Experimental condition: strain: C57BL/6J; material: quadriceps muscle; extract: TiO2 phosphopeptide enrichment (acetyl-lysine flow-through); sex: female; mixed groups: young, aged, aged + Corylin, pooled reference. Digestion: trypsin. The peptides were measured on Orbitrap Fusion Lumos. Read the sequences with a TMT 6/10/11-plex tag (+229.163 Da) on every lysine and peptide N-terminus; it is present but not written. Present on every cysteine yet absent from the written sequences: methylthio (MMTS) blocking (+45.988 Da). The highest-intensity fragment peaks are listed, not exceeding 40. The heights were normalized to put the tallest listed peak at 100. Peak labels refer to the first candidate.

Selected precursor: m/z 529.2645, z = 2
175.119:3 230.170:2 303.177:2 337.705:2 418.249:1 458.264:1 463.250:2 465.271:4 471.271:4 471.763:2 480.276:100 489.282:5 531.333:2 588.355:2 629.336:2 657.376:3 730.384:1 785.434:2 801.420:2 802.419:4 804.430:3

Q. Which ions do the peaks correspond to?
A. [(175.119, "y1"), (303.177, "y2"), (418.249, "b2"), (531.333, "b3"), (588.355, "b4"), (629.336, "y6-H3PO4"), (657.376, "b5-H3PO4"), (785.434, "b6-H3PO4"), (480.276, "prec-H3PO4²⁺"), (230.170, "intact tag")]

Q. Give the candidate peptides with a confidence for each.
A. TSLGS(ph)QR
Confidence in the match: 99%
Other possibilities: none in contention

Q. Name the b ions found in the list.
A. b2, b3 and b4.